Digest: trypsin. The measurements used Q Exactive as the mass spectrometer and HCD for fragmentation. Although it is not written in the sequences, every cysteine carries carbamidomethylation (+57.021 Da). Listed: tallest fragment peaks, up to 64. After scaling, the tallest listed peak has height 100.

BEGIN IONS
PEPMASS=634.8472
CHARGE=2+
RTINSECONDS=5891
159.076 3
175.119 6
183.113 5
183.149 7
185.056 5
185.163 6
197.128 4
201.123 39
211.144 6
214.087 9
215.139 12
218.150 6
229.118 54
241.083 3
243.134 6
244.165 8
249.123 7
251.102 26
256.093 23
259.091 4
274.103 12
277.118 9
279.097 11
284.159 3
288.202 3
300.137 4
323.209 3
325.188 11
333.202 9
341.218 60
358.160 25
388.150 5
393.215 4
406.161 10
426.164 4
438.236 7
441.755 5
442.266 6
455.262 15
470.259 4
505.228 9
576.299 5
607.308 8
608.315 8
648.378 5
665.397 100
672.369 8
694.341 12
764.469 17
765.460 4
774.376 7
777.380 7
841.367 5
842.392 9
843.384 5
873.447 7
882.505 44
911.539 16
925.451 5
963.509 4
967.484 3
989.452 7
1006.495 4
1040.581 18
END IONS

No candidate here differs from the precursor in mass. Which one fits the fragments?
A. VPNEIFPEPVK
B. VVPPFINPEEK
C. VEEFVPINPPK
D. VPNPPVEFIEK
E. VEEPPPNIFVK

C fits best. b and y ions matched: 1 for A, 0 for B, 11 for C, 1 for D and 4 for E.

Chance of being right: 0.99
Ions assigned:
244.165  y2
341.218  y3
455.262  y4
665.397  y6
333.202  y6^2
764.469  y7
911.539  y8
1040.581  y9
229.118  b2
358.160  b3
505.228  b4
323.209  y3-18
438.236  y4-17
201.123  a2
183.149  PI-28 internal
197.128  VP internal
211.144  PI internal
241.083  EE-18 internal
249.123  EF-28 internal
259.091  EE internal
277.118  EF internal
325.188  PIN internal
388.150  EEF-18 internal
406.161  EEF internal